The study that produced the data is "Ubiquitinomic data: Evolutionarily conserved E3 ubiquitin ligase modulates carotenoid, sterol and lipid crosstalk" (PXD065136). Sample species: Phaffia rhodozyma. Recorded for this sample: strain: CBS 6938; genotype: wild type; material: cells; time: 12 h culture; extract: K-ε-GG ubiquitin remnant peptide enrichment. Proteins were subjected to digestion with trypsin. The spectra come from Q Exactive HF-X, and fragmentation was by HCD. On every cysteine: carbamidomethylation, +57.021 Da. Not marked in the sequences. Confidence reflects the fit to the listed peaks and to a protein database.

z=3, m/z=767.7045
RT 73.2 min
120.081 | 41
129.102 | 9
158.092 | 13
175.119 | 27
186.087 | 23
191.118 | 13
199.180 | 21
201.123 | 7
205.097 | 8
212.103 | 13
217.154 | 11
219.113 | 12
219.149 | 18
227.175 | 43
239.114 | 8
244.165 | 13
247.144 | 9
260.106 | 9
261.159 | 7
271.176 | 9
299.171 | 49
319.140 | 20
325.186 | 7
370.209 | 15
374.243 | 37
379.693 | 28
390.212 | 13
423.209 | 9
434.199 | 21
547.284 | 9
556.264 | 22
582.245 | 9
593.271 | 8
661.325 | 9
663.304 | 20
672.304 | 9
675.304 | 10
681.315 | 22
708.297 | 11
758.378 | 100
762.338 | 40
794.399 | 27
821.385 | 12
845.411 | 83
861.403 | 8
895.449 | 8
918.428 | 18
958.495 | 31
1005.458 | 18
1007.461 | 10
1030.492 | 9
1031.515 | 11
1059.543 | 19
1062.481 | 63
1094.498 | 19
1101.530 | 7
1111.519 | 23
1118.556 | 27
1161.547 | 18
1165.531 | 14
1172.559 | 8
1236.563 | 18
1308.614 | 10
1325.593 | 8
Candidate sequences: {"VCANHVITTDMTLSPNIGSDR": "near certain"}
Modifications: only the fixed ones
Calculated mass: 2300.0889 Da
Cleavages seen: 14 of 20
Observed mass: 2300.092 Da
Marked peaks: 175.12 y1+, 434.20 y4+, 547.28 y5+, 661.33 y6+, 758.38 y7+, 379.69 y7++, 845.41 y8+, 423.21 y8++, 958.50 y9+, 1059.54 y10+, 260.11 b2+, 582.25 b5+, 681.32 b6+, 794.40 b7+, 895.45 b8+, 1111.52 b10+, 556.26 b10++, 672.30 b12++, 158.09 y1-NH3+, 663.30 b6-H2O+, 1094.50 b10-NH3+, 1325.59 b12-H2O+, 201.12 LS internal, 212.10 PN internal, 325.19 PNI internal
Probable second peptide in the scan: NALAASWLDNNM(+15.99)AK [z=2] - 186.09 b2+, 299.17 b3+, 370.21 b4+, 593.27 y5+, 708.30 y6+, 821.39 y7+, 1007.46 y8+, 1165.53 y10+, 1236.56 y11+